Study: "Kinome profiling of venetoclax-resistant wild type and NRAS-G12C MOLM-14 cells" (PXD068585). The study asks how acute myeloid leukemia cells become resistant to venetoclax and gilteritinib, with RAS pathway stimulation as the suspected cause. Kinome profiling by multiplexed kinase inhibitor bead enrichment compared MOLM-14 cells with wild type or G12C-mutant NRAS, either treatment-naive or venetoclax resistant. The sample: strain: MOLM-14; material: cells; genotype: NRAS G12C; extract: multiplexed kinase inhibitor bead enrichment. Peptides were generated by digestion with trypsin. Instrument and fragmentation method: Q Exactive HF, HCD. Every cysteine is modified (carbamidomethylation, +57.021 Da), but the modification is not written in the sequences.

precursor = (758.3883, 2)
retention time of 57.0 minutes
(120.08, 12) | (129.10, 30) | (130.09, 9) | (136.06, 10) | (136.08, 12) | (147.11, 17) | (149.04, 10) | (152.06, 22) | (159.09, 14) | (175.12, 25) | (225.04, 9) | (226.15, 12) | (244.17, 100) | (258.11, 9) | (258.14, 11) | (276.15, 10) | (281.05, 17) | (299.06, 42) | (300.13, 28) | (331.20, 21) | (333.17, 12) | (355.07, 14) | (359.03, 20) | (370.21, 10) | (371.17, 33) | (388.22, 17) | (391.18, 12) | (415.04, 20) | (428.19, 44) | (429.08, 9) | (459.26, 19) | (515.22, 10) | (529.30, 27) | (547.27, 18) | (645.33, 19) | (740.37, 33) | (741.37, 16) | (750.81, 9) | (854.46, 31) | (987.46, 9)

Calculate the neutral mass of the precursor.
1514.762 Da; that is (m/z − 1.00728) times 2.

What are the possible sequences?
KEQEFPVEPVGEK
Estimated probability: 0.99
Lower-ranked matches: none close

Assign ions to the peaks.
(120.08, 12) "immonium F" | (129.10, 30) "y_1-H2O" | (130.09, 9) "y_1-NH3" | (136.06, 10) "none" | (136.08, 12) "none" | (147.11, 17) "y_1" | (149.04, 10) "none" | (152.06, 22) "none" | (159.09, 14) "none" | (175.12, 25) "none" | (225.04, 9) "none" | (226.15, 12) "none" | (244.17, 100) "none" | (258.11, 9) "none" | (258.14, 11) "b_2" | (276.15, 10) "y_2" | (281.05, 17) "none" | (299.06, 42) "none" | (300.13, 28) "none" | (331.20, 21) "none" | (333.17, 12) "y_3" | (355.07, 14) "none" | (359.03, 20) "none" | (370.21, 10) "y_7-H2O^2" | (371.17, 33) "none" | (388.22, 17) "none" | (391.18, 12) "none" | (415.04, 20) "none" | (428.19, 44) "none" | (429.08, 9) "none" | (459.26, 19) "none" | (515.22, 10) "none" | (529.30, 27) "y_5" | (547.27, 18) "none" | (645.33, 19) "none" | (740.37, 33) "y_7-NH3" | (741.37, 16) "none" | (750.81, 9) "none" | (854.46, 31) "y_8" | (987.46, 9) "b_8"

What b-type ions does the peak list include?
b2 and b8.

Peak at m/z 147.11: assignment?
The peak at m/z 147.11 is the ion y_1, which here means the last residue (K), charge 1+.